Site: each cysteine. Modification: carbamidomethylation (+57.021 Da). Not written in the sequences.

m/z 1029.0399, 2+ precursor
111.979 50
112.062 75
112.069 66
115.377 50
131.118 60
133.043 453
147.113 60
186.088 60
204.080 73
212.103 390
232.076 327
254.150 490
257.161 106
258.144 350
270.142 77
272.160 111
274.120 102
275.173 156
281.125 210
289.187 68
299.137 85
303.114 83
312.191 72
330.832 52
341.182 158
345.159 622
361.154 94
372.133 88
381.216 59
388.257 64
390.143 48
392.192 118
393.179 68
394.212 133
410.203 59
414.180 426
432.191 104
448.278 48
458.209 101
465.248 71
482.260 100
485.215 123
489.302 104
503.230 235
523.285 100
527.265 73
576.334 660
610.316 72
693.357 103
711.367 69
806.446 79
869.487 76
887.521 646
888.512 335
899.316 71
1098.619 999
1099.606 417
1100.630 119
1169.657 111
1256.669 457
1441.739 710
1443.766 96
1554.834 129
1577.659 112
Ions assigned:
ion	m/z
y1	147.113
y2	275.173
y3	388.257
y4	489.302
y5	576.334
y8	887.521
y10	1098.619
y11	1169.657
y12	1256.669
y14	1441.739
y15	1554.834
b3	272.160
b4	432.191
b5	503.230
y2-H2O	257.161
y2-NH3	258.144
b3-H2O	254.150
b4-H2O	414.180
b5-H2O	485.215
internal-GQ	186.088
internal-CA-CO	204.080
internal-PN	212.103
internal-CA	232.076
internal-LC	274.120
internal-PTL	312.191
internal-LCA	345.159
internal-SLC	361.154
internal-PNPT	410.203
internal-PNPTL	523.285
internal-PNPTLS	610.316
immonium C(cam)	133.043
Proposed peptide: ASLCALGQSAPNPTLSTIQK (confidence 0.99)
Modified residues: only the fixed ones; Chemical formula: C87H149N25O30S; Calculated mass: 2056.0623 Da; Precursor mass error: +1.4 ppm; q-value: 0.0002; Protein match: NADH dehydrogenase (Quinone) (TPE_0918, S6A890); Residues whose order the peaks leave open: A1-L3, G7-Q8, P11-N12, P13-L15

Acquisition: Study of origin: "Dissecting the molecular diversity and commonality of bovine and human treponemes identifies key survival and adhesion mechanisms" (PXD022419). Sample details: organism: Treponema pedis; material: cell pellet. Digestion was done with trypsin. Recorded on Q Exactive.